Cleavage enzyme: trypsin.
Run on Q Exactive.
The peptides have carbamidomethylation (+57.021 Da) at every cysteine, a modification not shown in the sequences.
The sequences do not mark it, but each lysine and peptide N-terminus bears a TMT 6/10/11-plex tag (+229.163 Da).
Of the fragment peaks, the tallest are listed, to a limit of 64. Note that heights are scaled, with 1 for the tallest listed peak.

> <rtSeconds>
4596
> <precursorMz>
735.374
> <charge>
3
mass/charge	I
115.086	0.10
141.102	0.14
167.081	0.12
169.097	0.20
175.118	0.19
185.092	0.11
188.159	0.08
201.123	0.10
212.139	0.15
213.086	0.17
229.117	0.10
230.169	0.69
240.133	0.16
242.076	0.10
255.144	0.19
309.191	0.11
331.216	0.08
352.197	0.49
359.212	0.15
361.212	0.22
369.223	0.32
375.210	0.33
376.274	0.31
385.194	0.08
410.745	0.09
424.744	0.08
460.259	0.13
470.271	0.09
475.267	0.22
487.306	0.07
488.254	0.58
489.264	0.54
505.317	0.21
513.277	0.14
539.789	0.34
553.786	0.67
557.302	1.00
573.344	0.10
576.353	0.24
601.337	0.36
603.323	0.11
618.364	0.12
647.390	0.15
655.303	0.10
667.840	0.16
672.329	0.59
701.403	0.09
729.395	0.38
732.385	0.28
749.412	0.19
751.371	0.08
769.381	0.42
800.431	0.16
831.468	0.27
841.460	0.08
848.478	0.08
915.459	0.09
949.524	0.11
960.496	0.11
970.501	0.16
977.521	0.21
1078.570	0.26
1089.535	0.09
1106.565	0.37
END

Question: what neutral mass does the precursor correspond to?
2203.100 Da = 3 × (m/z − 1.00728).

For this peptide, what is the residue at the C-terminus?
Arginine (R).

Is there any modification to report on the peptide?
Yes. To be listed: deamidation on N12.

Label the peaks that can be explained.
mz,ion
175.118,y1 +R
369.223,y3 +PP
470.271,y4 +T
557.302,y5 +S
672.329,y6 +N[+0.9840]
769.381,y7 +P
385.194,y7^2
749.412,b4
375.210,b4^2
848.478,b5 +V
424.744,b5^2
977.521,b6 +E
489.264,b6^2
1106.565,b7 +E
553.786,b7^2
603.323,b8^2 +V
667.840,b9^2 +E
255.144,y2-17
352.197,y3-17
655.303,y6-17
751.371,y7-18
732.385,b4-17
960.496,b6-17
1089.535,b7-17
949.524,a6
1078.570,a7
185.092,int(PN[+0.9840]-28)
201.123,int(EV-28)
213.086,int(PN[+0.9840])
229.117,int(EV)
230.169,tag ion

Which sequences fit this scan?
RSFEVEEVETPN[+0.9840]STPPR
Assignment confidence: 99%

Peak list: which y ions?
y1, y3, y4, y5, y6 and y7.

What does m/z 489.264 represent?
The signal at m/z 489.264 corresponds to b6^2, namely the first 6 residues (RSFEVE), charge 2+.

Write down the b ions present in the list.
b4, b5, b6, b7, b8 and b9.